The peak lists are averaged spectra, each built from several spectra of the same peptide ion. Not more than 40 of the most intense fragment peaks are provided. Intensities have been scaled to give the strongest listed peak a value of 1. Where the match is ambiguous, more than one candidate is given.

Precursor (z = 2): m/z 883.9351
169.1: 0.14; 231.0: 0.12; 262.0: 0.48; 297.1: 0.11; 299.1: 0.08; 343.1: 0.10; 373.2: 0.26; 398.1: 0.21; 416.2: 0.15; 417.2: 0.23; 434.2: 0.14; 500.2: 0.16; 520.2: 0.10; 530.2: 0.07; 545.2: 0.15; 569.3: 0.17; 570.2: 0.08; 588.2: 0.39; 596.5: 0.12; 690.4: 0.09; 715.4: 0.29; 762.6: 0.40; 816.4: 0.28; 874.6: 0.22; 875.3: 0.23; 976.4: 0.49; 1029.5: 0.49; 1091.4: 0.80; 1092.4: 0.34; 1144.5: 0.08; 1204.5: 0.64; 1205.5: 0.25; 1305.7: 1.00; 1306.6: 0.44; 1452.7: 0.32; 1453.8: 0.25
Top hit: GSVAFTIDC[+57.0215]TKPVEDK, high
Modifications: carbamidomethylation on C9; Monoisotopic mass: 1765.8557 Da; Cleavages seen: 9 of 15; Order not shown by the fragments: G1-V3, K11-E14, D15-K16
Peak labels:
- y2, 262.0
- b4-H2O, 297.1
- y3-H2O, 373.2
- a5, 434.2
- b6-H2O, 545.2
- y5-H2O, 569.3
- y6, 715.4
- y13++, 762.6
- y7, 816.4
- precursor-H2O++, 874.6
- y8, 976.4
- y9, 1091.4
- y9 isotope, 1092.4
- y10, 1204.5
- y10 isotope, 1205.5
- y11, 1305.7
- y11 isotope, 1306.6
- y12, 1452.7
- y12 isotope, 1453.8

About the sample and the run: The sample analysed here came from Zea mays. Fragmentation type: HCD. Expect fragment mass errors of up to 0.5 m/z.